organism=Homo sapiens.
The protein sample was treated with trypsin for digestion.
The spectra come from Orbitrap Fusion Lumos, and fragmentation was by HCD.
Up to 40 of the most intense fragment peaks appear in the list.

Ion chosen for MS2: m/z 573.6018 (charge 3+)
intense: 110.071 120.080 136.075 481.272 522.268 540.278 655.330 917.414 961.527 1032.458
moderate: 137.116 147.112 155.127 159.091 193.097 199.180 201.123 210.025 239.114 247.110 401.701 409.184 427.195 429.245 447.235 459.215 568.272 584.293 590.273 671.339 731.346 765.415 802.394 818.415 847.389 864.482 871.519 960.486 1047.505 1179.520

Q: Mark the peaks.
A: imm. H (110.071), imm. F (120.080), imm. Y (136.075), y1-H2O+ (137.116), y1+ (155.127), int(SI) (201.123), b2+ (239.114), y6++ (401.701), b4-H2O+ (409.184), b4+ (427.195), y3+ (447.235), y7++ (459.215), b5-H2O+ (522.268), b5+ (540.278), y4+ (584.293), y9++ (590.273), y5+ (655.330), y6+ (802.394), b8+ (917.414), y8+ (1032.458), y9+ (1179.520)

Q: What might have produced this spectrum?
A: {"HTTSIFDDFAHYEK(+8.01)": "high, 99%"}

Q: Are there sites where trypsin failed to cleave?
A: No missed cleavages.

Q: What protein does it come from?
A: YTH domain-containing family protein 1 (YTHDF1, Q9BYJ9), residues 528 to 541 (other genes whose proteins hold it: 1).

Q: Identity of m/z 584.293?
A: The signal at m/z 584.293 is annotated y4+: the last 4 residues (HYEK), charge 1+.